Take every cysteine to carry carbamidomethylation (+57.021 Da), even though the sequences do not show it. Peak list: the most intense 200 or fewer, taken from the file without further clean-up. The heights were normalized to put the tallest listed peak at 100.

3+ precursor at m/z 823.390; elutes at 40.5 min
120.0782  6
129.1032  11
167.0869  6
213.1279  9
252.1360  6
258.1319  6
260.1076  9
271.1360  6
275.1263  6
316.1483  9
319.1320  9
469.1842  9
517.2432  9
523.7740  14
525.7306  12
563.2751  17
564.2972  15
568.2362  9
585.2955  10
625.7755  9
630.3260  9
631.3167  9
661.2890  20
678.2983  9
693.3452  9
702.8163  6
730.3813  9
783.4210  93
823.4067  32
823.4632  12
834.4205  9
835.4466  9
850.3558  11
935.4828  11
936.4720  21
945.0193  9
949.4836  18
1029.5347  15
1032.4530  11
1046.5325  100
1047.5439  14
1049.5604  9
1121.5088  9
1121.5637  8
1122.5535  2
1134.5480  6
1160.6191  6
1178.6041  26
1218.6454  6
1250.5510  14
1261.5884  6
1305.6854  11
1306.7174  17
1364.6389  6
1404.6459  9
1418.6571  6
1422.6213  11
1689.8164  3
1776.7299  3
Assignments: 949.4836 y9, 1046.5325 y10 +P, 523.7740 y10++, 316.1483 b3 +SVE, 850.3558 b7, 525.7306 b9++ +SL, 1121.5088 b10 +A, 1250.5510 b11 +E, 625.7755 b11++, 661.2890 b12++ +A, 1422.6213 b13 +T, 129.1032 y1-H2O, 1032.4530 b9-H2O, 1404.6459 b13-H2O, 702.8163 b13-H2O++, 120.0782 F immonium, 1047.5439 y10 iso1
Candidates, best first:
1. SVEMHHESLAEATPGDNVGFNVK: probable, 90%
Modified residues: none
Intensity explained: 37%
Bond coverage: 8 of 22
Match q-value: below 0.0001
Neutral mass: 2467.148 Da

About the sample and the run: Material from Cyprinus carpio was analysed. Sample conditions: material: skin mucus; treatment: Ichthyophthirius multifiliis exposure by cohabitation; time: 9 days post-exposure; group: exposed 9 days. Digestion of the proteins employed trypsin. Acquired on TripleTOF 5600.